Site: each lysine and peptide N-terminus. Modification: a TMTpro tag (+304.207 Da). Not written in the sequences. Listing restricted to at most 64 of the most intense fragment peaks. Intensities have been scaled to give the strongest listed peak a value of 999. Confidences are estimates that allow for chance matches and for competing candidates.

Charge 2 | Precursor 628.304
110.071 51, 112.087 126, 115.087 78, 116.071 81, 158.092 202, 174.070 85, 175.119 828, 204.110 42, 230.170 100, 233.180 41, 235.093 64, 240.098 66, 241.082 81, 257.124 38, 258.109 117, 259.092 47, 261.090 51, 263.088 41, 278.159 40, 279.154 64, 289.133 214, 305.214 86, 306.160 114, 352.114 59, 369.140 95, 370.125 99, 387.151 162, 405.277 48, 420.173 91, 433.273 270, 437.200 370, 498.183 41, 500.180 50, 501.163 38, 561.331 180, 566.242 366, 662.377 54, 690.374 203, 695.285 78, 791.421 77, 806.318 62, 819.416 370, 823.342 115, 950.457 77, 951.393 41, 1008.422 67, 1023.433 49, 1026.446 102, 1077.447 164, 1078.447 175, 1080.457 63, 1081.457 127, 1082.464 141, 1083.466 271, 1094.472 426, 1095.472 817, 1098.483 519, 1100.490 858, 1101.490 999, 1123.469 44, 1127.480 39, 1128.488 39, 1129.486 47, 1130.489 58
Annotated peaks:
ion	m/z
y1	175.119
y3	437.200
b4	819.416
y4	566.242
b1	433.273
y2-NH3	289.133
b3	690.374
y1-NH3	158.092
b2	561.331
int. QEE	387.151
imm(R-NH3)	112.087
y6	823.342
y2	306.160
int. QEE-H2O	369.140
y3-NH3	420.173
whole tag	305.214
y5	695.285
a4	791.421
b5	950.457
y6-NH3	806.318
a3	662.377
a1	405.277
Possible identities:
  QQEEMMR: 99%
Molecular formula: C44[13C]7H87N13[15N]2O17S2
Calculated monoisotopic mass: 1254.6021 Da
Bond coverage: 6 of 6
Taxon: Homo sapiens
Neutral mass: 1254.593 Da
Stretches of unproven order: none

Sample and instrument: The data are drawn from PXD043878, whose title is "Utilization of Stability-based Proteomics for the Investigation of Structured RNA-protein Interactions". Taxonomy: Homo sapiens. Recorded for this sample: strain: LNCaP; material: nuclear lysate. Proteolytic enzyme: trypsin. The spectra come from Orbitrap Exploris 480, and fragmentation was by HCD.